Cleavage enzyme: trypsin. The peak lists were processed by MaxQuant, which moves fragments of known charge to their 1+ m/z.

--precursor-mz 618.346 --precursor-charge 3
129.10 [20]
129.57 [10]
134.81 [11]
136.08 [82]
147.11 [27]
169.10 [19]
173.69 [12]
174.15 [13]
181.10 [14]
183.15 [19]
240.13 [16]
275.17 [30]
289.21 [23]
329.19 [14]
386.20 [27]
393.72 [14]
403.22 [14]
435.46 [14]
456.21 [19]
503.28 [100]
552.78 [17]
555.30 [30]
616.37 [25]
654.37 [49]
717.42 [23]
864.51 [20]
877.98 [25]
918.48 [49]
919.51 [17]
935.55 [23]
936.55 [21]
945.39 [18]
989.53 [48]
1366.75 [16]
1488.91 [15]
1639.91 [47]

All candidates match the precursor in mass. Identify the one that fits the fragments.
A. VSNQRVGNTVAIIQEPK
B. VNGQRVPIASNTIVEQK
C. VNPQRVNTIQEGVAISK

Option: B; peptide: VNGQRVPIASNTIVEQK.

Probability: 0.99
Interpreted peaks: y1-H2O+ = 129.10, y1+ = 147.11, y2+ = 275.17, internal NTI = 329.19, y3-H2O+ = 386.20, y4+ = 503.28, b5+ = 555.30, y5+ = 616.37, b6+ = 654.37, y6+ = 717.42, b8+ = 864.51, y8+ = 918.48, b9+ = 935.55, y9+ = 989.53, y15+ = 1639.91